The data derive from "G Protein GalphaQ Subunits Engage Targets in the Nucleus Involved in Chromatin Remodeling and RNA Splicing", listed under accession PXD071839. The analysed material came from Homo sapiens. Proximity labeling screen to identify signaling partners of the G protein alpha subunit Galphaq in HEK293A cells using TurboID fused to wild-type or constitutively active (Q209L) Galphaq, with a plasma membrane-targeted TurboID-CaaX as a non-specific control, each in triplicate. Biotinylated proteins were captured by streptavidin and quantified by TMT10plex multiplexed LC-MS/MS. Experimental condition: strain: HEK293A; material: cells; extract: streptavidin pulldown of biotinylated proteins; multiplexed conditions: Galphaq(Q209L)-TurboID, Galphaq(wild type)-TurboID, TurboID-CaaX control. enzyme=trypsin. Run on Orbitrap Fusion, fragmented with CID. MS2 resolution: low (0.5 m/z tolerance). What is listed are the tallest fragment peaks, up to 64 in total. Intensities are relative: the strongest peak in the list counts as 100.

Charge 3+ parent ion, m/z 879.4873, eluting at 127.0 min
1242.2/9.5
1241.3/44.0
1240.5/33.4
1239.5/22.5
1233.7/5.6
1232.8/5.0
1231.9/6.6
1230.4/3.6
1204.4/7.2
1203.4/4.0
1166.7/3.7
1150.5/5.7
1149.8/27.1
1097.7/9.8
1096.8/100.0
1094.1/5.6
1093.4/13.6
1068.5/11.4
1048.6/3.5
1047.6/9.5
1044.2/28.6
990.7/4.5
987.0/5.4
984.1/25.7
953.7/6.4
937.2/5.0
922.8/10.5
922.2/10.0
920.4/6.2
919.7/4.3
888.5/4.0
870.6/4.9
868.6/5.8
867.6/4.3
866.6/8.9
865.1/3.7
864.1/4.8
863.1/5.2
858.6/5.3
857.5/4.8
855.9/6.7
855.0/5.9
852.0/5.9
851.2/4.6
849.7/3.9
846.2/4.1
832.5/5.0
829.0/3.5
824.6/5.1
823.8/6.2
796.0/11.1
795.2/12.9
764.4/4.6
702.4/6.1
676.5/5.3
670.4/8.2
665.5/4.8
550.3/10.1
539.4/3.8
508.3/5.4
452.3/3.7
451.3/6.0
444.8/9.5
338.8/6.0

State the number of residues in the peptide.
16 residues long.

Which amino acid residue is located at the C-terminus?
Lysine [K].

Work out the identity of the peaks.
451.3 -> y1, 539.4 -> b2, 550.3 -> y2, 665.5 -> y3, 670.4 -> b3, 764.4 -> y4, 795.2 -> b9++, 984.1 -> y13++, 990.7 -> y6, 1044.2 -> b14++, 1047.6 -> y7, 1048.6 -> y7 13C, 1093.4 -> y15++ or b15++, 1233.7 -> y9

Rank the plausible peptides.
  [TMTpro]-FSMPGFK[TMTpro]GEGPEVDVK[TMTpro] 99%

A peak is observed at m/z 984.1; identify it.
Assignment for m/z 984.1: y13++, i.e. the last 13 residues (PGFKGEGPEVDVK), charge 2+.

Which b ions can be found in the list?
b2, b3, b9 and b14.